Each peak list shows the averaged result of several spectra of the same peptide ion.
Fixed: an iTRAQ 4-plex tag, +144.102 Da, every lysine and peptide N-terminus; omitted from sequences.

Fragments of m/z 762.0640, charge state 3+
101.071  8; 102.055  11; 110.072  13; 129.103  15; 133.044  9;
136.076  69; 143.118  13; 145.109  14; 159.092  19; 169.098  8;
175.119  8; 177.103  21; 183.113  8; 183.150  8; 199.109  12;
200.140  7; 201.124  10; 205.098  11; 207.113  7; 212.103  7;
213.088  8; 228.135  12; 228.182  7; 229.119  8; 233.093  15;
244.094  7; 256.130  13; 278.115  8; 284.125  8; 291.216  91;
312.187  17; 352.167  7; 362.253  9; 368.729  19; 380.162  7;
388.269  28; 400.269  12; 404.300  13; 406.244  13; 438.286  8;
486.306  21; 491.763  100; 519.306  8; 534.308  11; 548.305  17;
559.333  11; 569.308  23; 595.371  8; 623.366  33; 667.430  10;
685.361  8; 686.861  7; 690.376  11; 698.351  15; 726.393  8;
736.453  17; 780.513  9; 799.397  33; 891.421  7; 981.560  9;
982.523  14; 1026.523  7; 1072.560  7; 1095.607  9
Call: LIDHLMDLYNITEYDK (99%)
Modified residues: only the fixed ones
Elemental formula: C98[13C]6H162N22[15N]2O31S
Monoisotopic mass: 2283.1701 Da
Backbone bonds with an ion: 12 of 15
Protein: Adenylosuccinate synthetase (Adss, Q8IDF6)
Residues: 176-191
Identified fragments: 291.216 [y1], 406.244 [y2], 569.308 [y3], 698.351 [y4], 799.397 [y5], 1026.523 [y7], 486.306 [b3], 623.366 [b4], 312.187 [b4 2+], 736.453 [b5], 368.729 [b5 2+], 982.523 [b7], 491.763 [b7 2+], 1095.607 [b8], 548.305 [b8 2+], 686.861 [b10 2+], 595.371 [a4], 200.140 [NI-CO internal], 201.124 [ID-CO internal], 228.135 [NI internal], 229.119 [ID internal], 278.115 [YN internal], 102.055 [imm. E], 110.072 [imm. H], 136.076 [imm. Y], 145.109 [cleaved tag]

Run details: Sample from Plasmodium falciparum. Fragmented by HCD.